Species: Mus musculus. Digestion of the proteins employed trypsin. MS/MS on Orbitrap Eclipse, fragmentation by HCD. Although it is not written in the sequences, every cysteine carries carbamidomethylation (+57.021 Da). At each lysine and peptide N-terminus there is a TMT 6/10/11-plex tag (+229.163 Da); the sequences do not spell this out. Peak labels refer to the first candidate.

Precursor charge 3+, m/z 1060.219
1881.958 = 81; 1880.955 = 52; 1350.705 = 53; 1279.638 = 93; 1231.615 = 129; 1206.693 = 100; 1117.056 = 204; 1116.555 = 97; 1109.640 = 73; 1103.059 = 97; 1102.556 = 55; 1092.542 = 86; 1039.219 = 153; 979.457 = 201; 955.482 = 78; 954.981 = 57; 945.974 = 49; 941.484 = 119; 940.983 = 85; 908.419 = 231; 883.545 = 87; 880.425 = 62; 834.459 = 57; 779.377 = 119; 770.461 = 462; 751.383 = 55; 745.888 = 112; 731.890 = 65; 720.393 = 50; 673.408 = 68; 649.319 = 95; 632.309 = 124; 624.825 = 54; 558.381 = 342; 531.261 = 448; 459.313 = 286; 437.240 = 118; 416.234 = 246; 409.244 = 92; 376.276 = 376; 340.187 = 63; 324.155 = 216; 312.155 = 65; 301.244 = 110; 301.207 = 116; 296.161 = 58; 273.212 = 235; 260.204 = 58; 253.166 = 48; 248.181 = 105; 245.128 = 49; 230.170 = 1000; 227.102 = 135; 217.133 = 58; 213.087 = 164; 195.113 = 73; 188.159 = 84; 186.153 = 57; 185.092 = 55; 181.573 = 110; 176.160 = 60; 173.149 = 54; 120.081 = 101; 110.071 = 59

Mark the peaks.
y1+ +K at 376.28 | y5+ at 834.46 | b1+ +A at 301.21 | b2+ +D at 416.23 | b3+ +D at 531.26 | b4+ +T at 632.31 | b5+ +F at 779.38 | b6+ +E at 908.42 | b7+ +A at 979.46 | b8+ +L at 1092.54 | b9++ +R at 624.83 | b11++ +IE at 745.89 | b15++ at 954.98 | b18++ +PPE at 1116.56 | y2-CH4SO+ at 459.31 | y3-CH4SO+ at 558.38 | y4-CH4SO+ at 673.41 | y5-CH4SO+ at 770.46 | y6-CH4SO+ at 883.55 | y8-CH4SO+ at 1109.64 | y9-CH4SO+ at 1206.69 | b9-NH3+ at 1231.62 | b15-H2O++ at 945.97 | a1+ at 273.21 | a5+ at 751.38 | a6+ at 880.43 | int(PDV) at 312.16 | int(PPE) at 324.16 | int(IEP) at 340.19 | int(PPEL) at 437.24 | int(PPELPD) at 649.32 | imm(F) at 120.08 | tag ion at 230.17 | b15++ iso1 at 955.48 | b18++ iso1 at 1117.06

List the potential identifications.
1) ADDTFEALRIEPFSSPPELPDVM(+15.99)K - very likely, 95%

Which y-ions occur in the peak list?
y1 and y5.

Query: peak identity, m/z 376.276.
The m/z 376.276 peak is y1+, meaning the last residue (K), charge 1+.

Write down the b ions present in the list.
b1, b2, b3, b4, b5, b6, b7, b8, b9, b11, b15 and b18.

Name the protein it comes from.
Elongin-B (Elob, P62869), residues 81 to 104.